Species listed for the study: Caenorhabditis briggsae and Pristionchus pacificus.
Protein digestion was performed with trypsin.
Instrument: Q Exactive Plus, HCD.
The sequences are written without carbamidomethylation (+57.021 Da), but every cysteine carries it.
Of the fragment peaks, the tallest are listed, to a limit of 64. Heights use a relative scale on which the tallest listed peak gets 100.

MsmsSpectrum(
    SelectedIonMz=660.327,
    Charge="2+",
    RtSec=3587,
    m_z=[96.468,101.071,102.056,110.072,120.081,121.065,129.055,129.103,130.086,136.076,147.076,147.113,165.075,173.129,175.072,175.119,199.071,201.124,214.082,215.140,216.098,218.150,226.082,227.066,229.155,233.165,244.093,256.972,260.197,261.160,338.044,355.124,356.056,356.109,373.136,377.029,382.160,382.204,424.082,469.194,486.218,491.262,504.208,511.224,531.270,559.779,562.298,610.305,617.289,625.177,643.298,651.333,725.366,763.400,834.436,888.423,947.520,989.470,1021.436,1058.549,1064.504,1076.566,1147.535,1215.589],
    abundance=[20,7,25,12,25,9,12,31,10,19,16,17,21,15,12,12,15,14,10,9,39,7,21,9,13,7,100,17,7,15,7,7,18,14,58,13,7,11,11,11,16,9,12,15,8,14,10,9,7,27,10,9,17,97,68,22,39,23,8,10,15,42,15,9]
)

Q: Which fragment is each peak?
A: 147.11 = y1 | 260.20 = y2 | 763.40 = y6 | 382.20 = y6++ | 834.44 = y7 | 947.52 = y8 | 1076.57 = y9 | 244.09 = b2 | 373.14 = b3 | 486.22 = b4 | 129.10 = y1-H2O | 130.09 = y1-NH3 | 1058.55 = y9-H2O | 226.08 = b2-H2O | 227.07 = b2-NH3 | 355.12 = b3-H2O | 356.11 = b3-NH3 | 469.19 = b4-NH3 | 216.10 = a2 | 504.21 = int PNYE | 617.29 = int PNYEL | 102.06 = Imm-E | 136.08 = Imm-Y

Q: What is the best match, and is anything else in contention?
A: {"NEELAPNYELK": 0.99}

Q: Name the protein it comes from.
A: Metalloendopeptidase (WBGene00097160, A0A8R1U626, Pristionchus pacificus), residues 82 to 92.

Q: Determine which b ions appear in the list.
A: b2, b3 and b4.

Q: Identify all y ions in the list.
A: y1, y2, y6, y7, y8 and y9.